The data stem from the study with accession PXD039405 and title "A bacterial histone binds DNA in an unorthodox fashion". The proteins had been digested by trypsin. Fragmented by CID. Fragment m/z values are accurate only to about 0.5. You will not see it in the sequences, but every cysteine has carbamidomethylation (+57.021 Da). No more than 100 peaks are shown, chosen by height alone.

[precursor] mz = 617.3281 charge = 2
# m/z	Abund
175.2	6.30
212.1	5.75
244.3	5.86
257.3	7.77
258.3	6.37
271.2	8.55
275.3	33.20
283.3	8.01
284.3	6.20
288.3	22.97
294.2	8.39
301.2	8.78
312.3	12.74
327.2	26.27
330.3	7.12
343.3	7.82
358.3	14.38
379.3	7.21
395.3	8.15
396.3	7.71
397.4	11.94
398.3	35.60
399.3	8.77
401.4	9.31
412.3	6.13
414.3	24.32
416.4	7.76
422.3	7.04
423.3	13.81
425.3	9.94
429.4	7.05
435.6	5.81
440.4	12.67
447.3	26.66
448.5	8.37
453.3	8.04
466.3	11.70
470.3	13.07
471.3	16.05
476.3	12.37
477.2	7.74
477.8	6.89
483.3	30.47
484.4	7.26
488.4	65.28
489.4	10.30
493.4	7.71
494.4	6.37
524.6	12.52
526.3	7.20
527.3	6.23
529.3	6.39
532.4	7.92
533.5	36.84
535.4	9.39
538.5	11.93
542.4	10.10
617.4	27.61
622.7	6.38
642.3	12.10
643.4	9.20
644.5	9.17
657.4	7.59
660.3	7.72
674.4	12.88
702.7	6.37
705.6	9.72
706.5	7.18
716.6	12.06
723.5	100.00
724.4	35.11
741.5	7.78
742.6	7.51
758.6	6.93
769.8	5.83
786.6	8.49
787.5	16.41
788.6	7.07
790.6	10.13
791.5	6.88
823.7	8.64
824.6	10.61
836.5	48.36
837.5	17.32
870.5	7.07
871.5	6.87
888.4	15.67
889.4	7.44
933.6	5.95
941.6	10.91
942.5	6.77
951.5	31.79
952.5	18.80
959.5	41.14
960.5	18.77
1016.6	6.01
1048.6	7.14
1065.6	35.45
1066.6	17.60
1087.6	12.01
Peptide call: APNDIYIGDKK, 99%
Monoisotopic mass: 1232.6401 Da
Share of listed intensity explained: 44%
Backbone bonds with an ion: 8 of 10
Observed mass: 1232.642 Da
Stretches of unproven order: A1-P2, G8-D9
Peak labels: 275.3 is y2, 447.3 is y4, 723.5 is y6, 836.5 is y7, 951.5 is y8, 476.3 is y8²⁺, 1065.6 is y9, 533.5 is y9²⁺, 283.3 is b3, 398.3 is b4, 674.4 is b6, 787.5 is b7, 959.5 is b9, 1087.6 is b10, 257.3 is y2-H2O, 429.4 is y4-H2O, 933.6 is y8-H2O, 1048.6 is y9-NH3, 657.4 is b6-NH3, 399.3 is b4 13C, 448.5 is y4 13C, 724.4 is y6 13C, 788.6 is b7 13C, 837.5 is y7 13C, 952.5 is y8 13C, 960.5 is b9 13C, 1066.6 is y9 13C